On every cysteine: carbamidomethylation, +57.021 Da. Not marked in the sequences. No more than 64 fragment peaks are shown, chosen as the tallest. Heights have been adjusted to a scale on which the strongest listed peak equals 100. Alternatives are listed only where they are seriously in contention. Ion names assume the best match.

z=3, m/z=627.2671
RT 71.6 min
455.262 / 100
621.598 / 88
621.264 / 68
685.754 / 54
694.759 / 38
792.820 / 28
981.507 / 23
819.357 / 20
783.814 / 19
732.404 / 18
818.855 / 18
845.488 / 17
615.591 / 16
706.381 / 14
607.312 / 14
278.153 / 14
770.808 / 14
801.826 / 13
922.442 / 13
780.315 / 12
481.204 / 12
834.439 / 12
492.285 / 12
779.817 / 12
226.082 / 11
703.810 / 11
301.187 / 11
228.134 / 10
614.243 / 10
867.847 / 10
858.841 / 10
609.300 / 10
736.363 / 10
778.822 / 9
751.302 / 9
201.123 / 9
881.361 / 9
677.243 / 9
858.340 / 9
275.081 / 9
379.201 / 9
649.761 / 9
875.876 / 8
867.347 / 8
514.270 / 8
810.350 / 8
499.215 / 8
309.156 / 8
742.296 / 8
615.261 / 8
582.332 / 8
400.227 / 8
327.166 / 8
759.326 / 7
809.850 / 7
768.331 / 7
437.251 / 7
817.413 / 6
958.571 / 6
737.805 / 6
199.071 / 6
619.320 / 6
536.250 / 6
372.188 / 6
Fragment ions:
278.153: y(2) +MK
379.201: y(3) +T
492.285: y(4) +L
607.312: y(5) +D
706.381: y(6) +V
834.439: y(7) +Q
981.507: y(8) +F
768.331: y(12)++
818.855: y(13)++ +T
875.876: y(14)++ +N
817.413: y(7)-NH3
759.326: y(12)-H2O++
809.850: y(13)-H2O++
226.082: b(2)-H2O
621.264: p-H2O+++
621.598: p-NH3+++
810.350: y(13)-H2O++ iso1
819.357: y(13)++ iso1
Sequence: ENTELNCFQVDLTMK, carrying a calcium ion in place of two protons (+37.947 Da) at an undetermined site - 0.90
Taxon: Saccharomyces cerevisiae

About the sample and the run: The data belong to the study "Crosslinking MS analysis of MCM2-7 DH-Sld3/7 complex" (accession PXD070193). The sample was prepared from Saccharomyces cerevisiae. Recorded for this sample: run type: fraction series; material: purified MCM2-7 double hexamer-Sld3/Sld7 protein complex; treatment: BS3 crosslinking; dose: 5 mM BS3; extract: tryptic peptides, size exclusion enriched crosslinked peptides; fraction: SEC fraction 10. Protein cleavage by trypsin. MS/MS acquired on Orbitrap Fusion Lumos.